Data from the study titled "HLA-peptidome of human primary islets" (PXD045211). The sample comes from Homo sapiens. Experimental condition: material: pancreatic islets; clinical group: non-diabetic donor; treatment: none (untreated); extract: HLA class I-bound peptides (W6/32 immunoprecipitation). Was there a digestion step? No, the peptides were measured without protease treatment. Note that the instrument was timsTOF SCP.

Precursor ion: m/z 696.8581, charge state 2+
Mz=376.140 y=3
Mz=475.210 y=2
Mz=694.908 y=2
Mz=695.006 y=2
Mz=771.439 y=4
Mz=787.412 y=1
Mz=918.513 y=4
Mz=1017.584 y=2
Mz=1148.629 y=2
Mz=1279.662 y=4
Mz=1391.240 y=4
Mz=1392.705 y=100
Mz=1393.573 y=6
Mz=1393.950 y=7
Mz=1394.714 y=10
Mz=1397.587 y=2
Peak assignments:
771.439: y6
918.513: y7
1017.584: y8
1148.629: y9
1279.662: y10
376.140: b3
475.210: b4
1392.705: precursor
Hits: {"[+42.0106]-AMMVFPREEKL": "90%"}
Elemental formula: C62H101N15O17S2
Calculated mass: 1391.6941 Da
Precursor error: +5.4 ppm
Intensity explained: 79%
Bonds covered: 5 of 10
Taxon: Homo sapiens
Measured neutral mass: 1391.702 Da